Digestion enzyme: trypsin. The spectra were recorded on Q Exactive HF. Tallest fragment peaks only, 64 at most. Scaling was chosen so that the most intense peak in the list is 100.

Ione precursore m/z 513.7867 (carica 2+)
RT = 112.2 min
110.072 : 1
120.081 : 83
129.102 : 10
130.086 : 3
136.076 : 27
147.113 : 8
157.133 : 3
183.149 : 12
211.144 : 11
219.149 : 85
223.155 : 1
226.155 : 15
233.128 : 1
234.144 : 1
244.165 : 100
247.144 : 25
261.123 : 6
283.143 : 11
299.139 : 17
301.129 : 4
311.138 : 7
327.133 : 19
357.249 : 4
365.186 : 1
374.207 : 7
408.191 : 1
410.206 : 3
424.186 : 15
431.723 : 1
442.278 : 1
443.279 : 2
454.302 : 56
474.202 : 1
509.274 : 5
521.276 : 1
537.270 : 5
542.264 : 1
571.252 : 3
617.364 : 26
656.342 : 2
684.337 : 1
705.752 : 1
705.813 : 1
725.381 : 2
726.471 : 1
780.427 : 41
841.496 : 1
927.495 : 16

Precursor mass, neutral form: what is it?
Neutral mass = 2 × (m/z − 1.00728) = 1025.559 Da.

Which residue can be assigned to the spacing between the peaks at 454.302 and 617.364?
Gap: 163.062 | Match: tyrosine (Y) | Residue mass: 163.063

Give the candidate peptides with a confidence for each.
VFYYPLPK (0.99)

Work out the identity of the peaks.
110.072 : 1 [?]
120.081 : 83 [imm F]
129.102 : 10 [y1-H2O]
130.086 : 3 [y1-NH3]
136.076 : 27 [imm Y]
147.113 : 8 [y1]
157.133 : 3 [?]
183.149 : 12 [internal PL-CO]
211.144 : 11 [internal PL]
219.149 : 85 [a2]
223.155 : 1 [?]
226.155 : 15 [y2-H2O]
233.128 : 1 [internal YP-CO]
234.144 : 1 [?]
244.165 : 100 [y2]
247.144 : 25 [b2]
261.123 : 6 [internal YP]
283.143 : 11 [internal FY-CO]
299.139 : 17 [internal YY-CO]
301.129 : 4 [?]
311.138 : 7 [internal FY]
327.133 : 19 [internal YY]
357.249 : 4 [y3]
365.186 : 1 [?]
374.207 : 7 [internal YPL]
408.191 : 1 [?]
410.206 : 3 [b3]
424.186 : 15 [internal YYP]
431.723 : 1 [?]
442.278 : 1 [?]
443.279 : 2 [?]
454.302 : 56 [y4]
474.202 : 1 [internal FYY]
509.274 : 5 [?]
521.276 : 1 [?]
537.270 : 5 [internal YYPL]
542.264 : 1 [?]
571.252 : 3 [internal FYYP]
617.364 : 26 [y5]
656.342 : 2 [?]
684.337 : 1 [?]
705.752 : 1 [?]
705.813 : 1 [?]
725.381 : 2 [?]
726.471 : 1 [?]
780.427 : 41 [y6]
841.496 : 1 [?]
927.495 : 16 [y7]

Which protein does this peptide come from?
Protein TolB (NAMH_0327, B9L7Z2, Nautilia profundicola), residues 372 to 379.